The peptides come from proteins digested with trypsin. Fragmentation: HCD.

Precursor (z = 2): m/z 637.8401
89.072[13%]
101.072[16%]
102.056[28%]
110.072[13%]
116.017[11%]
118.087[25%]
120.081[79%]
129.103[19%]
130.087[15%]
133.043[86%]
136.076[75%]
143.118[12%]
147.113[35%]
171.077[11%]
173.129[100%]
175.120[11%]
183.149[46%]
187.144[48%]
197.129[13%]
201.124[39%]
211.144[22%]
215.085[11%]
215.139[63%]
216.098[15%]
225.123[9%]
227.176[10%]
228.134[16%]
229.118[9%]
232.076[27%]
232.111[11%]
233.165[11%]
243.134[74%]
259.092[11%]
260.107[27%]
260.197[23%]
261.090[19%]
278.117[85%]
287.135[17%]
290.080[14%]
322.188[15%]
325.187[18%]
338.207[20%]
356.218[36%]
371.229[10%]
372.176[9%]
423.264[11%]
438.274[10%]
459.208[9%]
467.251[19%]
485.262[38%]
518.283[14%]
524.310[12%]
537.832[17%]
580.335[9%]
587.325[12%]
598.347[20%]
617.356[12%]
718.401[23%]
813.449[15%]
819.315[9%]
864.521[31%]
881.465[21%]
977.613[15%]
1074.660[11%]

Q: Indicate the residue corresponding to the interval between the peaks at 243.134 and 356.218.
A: The two peaks differ by 113.084; this matches leucine or isoleucine (L/I), residue mass 113.084.

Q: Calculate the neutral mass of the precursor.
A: Using (m/z − 1.00728) × 2, the mass is 1273.666 Da.

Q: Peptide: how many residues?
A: Residue count: 12.

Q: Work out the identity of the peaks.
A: a1 = 102.056, y1 = 118.087, C(cam) immonium = 133.043, a2 = 215.139, internal-SGA = 216.098, b2-H2O = 225.123, b2 = 243.134, y2-H2O = 260.107, y2 = 278.117, internal-SGAA = 287.135, b3-H2O = 338.207, b3 = 356.218, internal-IISG = 371.229, b4-H2O = 467.251, b4 = 485.262, b5-H2O = 580.335, b5 = 598.347

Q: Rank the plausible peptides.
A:
1. ELIEIISGAAC[Carbamidomethyl]V, confident
Another precursor seems to contribute: TLEGEC[Carbamidomethyl]EVLYTVEEIK [z=3] - y1 = 147.113, y2 = 260.197, y4 = 518.283, y5 = 617.356, y6 = 718.401, b7 = 819.315, y7 = 881.465